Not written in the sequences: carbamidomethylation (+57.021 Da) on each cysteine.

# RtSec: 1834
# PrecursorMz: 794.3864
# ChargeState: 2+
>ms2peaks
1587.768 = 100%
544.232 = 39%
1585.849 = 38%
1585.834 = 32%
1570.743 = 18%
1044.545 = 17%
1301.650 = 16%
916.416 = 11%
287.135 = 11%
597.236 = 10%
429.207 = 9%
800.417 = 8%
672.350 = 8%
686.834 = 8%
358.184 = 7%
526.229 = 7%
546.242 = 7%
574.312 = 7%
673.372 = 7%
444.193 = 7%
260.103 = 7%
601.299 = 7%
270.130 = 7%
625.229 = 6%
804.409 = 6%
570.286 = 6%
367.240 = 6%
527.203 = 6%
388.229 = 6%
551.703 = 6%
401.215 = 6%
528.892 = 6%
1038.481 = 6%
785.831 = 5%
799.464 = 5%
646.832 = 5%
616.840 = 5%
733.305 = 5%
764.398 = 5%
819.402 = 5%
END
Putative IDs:
* TNAAADPFGAHFVNR | very high, 99%
Modified residues: none
Monoisotopic mass: 1586.7590 Da
Error: -0.5 ppm
Matched intensity: 52%
Backbone bonds with an ion: 7 of 14
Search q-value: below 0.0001
From protein: TonB-dependent receptor (CCNA_00170, A0A0H3C649)
Protein positions: 428-442
Organism: Caulobacter vibrioides
Residues whose order the peaks leave open: T1-N2, P7-F8, G9-A10, H11-F12, V13-R15
Peaks accounted for:
287.135  b3
388.229  y3
401.215  a5
429.207  b5
526.229  b6-H2O
527.203  b6-NH3
544.232  b6
672.350  y5
686.834  y13 2+
800.417  y7
916.416  b10
1044.545  y9
1301.650  y12
1587.768  parent

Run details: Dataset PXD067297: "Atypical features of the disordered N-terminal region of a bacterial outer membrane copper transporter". Sample source (organism): Caulobacter vibrioides NA1000. Enzyme: trypsin. Spectrometer: timsTOF Pro.